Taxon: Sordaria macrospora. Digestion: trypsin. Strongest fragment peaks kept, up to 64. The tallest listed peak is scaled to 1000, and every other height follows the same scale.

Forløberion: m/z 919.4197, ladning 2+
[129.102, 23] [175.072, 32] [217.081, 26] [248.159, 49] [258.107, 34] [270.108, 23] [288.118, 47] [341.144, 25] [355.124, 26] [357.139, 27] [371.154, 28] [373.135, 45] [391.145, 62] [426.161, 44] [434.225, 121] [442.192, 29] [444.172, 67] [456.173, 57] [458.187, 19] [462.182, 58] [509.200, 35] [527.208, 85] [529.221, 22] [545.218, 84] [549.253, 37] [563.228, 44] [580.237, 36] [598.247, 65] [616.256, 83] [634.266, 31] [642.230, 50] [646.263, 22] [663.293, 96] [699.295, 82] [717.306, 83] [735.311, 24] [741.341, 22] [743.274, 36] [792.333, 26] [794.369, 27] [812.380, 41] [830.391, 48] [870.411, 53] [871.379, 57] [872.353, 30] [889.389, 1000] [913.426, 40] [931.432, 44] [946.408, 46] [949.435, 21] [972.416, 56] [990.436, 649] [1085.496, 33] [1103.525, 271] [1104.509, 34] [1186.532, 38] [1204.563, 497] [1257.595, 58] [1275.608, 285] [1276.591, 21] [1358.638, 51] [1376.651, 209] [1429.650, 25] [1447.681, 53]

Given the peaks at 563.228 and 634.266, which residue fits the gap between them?
Gap of 71.038 observed, consistent with residue mass 71.037 for alanine (A).

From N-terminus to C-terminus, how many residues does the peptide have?
18 amino acid residues.

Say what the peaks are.
- y1-H2O, 129.10
- b2, 175.07
- internal TD, 217.08
- y2, 248.16
- b3-H2O, 258.11
- internal TDA-H2O, 270.11
- internal TDA, 288.12
- internal PEN, 341.14
- b4-H2O, 373.14
- b4, 391.15
- y4, 434.23
- internal TPEN, 442.19
- b5-H2O, 444.17
- internal PEND, 456.17
- b5, 462.18
- b6-H2O, 545.22
- y5, 549.25
- b6, 563.23
- b7-H2O, 616.26
- b7, 634.27
- y6-NH3, 646.26
- y6, 663.29
- b8-H2O, 717.31
- b8, 735.31
- y7, 792.33
- b9-H2O, 830.39
- y8-H2O, 871.38
- y8-NH3, 872.35
- y8, 889.39
- b10-H2O, 931.43
- b10, 949.44
- y9-H2O, 972.42
- y9, 990.44
- y10-H2O, 1085.50
- y10, 1103.53
- y11, 1204.56
- y12-H2O, 1257.60
- y12, 1275.61
- y13-H2O, 1358.64
- y13, 1376.65
- y14, 1447.68

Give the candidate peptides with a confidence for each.
SSTDATATLTPENDGETK
Match confidence: high, 99%
Lower-ranked matches: none close

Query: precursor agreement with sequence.
The calculated value is m/z 919.4185, and the resulting error is +1.3 ppm.

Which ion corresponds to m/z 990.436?
The peak at m/z 990.436 comes from y9, that is, the last 9 residues (TPENDGETK), charge 1+.